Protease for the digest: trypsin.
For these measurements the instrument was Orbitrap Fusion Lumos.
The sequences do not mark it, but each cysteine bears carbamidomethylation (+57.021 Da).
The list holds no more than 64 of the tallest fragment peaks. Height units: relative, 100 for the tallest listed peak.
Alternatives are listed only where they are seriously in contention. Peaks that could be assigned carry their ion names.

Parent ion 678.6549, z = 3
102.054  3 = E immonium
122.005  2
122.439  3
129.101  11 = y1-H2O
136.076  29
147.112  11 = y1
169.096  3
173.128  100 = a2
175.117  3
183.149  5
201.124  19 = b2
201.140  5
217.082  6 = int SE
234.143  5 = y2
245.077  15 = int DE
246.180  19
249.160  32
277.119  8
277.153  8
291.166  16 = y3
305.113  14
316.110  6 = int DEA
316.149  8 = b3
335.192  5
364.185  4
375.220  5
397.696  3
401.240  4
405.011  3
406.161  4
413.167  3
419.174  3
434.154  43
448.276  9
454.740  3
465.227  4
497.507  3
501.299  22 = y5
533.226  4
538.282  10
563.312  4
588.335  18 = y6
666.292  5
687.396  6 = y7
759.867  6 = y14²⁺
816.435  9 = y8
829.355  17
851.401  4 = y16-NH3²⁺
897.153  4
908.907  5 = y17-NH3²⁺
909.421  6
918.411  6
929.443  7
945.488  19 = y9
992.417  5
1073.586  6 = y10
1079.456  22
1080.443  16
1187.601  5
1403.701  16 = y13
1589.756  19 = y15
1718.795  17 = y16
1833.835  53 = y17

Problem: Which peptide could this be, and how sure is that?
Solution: SLDEADSENKEEVSPLGSK
ID confidence: 99%

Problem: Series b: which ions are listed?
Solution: b2 and b3.

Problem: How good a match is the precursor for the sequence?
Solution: Referenced to the computed m/z of 678.6552, the error is -0.4 ppm.

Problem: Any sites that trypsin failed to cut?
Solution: 1 found, after K10.